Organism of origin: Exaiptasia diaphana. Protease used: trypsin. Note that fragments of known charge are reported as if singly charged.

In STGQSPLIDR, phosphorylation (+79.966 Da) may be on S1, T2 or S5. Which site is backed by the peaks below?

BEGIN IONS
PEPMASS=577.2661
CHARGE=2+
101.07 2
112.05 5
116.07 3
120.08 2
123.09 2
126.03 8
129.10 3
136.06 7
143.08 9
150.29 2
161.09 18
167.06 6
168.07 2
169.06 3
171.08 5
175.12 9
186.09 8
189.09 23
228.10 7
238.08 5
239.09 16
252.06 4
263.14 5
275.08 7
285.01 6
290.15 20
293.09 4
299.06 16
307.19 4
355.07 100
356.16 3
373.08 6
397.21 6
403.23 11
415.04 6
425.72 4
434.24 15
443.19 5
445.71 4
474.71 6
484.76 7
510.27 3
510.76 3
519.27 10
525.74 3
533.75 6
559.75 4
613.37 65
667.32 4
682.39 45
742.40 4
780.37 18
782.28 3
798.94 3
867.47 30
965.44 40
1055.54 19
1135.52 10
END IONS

ion(s): b2 at 189.09, y6 at 780.37 and y8 at 965.44 | fits: S5 | does not fit: T2. It is S5, and not S1, that fits b2 at 189.09, y6 at 780.37 and y8 at 965.44. Modification site S5, peptide STGQS[Phospho]PLIDR.

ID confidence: 99%
Annotated peaks: 101.07 = immonium Q; 161.09 = a2; 171.08 = b2-H2O; 175.12 = y1; 186.09 = GQ internal; 189.09 = b2; 228.10 = b3-H2O; 290.15 = y2; 307.19 = y5^2+; 356.16 = b4-H2O; 403.23 = y3; 434.24 = y8-H3PO4^2+; 443.19 = b5-H3PO4; 445.71 = y7-H2O^2+; 474.71 = y8-NH3^2+; 484.76 = y9-H3PO4^2+; 533.75 = y9^2+; 613.37 = y5; 682.39 = y6-H3PO4; 780.37 = y6; 867.47 = y8-H3PO4; 965.44 = y8